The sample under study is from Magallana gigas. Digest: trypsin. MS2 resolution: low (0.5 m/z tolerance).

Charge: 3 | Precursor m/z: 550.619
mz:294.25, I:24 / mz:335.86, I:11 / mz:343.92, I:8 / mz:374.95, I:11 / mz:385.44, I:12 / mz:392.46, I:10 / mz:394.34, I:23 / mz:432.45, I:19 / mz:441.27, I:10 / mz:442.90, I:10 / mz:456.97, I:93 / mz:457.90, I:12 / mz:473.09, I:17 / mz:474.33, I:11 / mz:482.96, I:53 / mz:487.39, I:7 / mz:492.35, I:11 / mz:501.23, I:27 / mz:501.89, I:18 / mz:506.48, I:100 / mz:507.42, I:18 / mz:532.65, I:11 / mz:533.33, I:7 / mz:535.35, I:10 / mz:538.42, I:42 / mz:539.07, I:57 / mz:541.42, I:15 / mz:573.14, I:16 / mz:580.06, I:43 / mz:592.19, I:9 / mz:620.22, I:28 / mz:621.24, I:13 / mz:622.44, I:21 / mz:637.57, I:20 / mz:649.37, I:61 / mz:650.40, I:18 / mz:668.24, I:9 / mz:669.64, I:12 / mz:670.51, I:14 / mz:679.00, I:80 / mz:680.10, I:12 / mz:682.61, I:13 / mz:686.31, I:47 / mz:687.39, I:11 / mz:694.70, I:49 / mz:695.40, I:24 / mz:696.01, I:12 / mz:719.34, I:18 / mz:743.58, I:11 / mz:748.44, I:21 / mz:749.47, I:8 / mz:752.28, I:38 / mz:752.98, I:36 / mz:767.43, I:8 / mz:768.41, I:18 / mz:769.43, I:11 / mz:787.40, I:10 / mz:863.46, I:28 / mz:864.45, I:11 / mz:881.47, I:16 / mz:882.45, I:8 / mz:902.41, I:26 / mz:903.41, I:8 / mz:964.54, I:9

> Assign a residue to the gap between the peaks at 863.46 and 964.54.
Between the peaks lies a gap of 101.08, matching threonine (T), for which the residue mass is 101.05.

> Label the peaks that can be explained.
y2 (294.25), y4 (535.35), y5 (649.37), y6 (748.44), y7 (863.46), y7²⁺ (432.45), y8 (964.54), y8²⁺ (482.96), y9²⁺ (539.07), b6 (686.31), b6²⁺ (343.92), b7 (787.40), b7²⁺ (394.34), b8 (902.41), b9²⁺ (501.23), b11²⁺ (622.44), b12²⁺ (679.00), b13²⁺ (752.28), b8-H2O²⁺ (442.90), b9-H2O²⁺ (492.35), y5 13C (650.40), b6 13C (687.39), y6 13C (749.47), y7 13C (864.45), b8 13C (903.41)

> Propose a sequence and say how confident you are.
QLESDITDVNQIFK (very high, 99%)

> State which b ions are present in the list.
b6, b7, b8, b9, b11, b12 and b13.

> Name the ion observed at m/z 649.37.
The peak at m/z 649.37 is the ion y5, which here means the last 5 residues (NQIFK), charge 1+.

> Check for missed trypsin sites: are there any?
Missed sites: 0.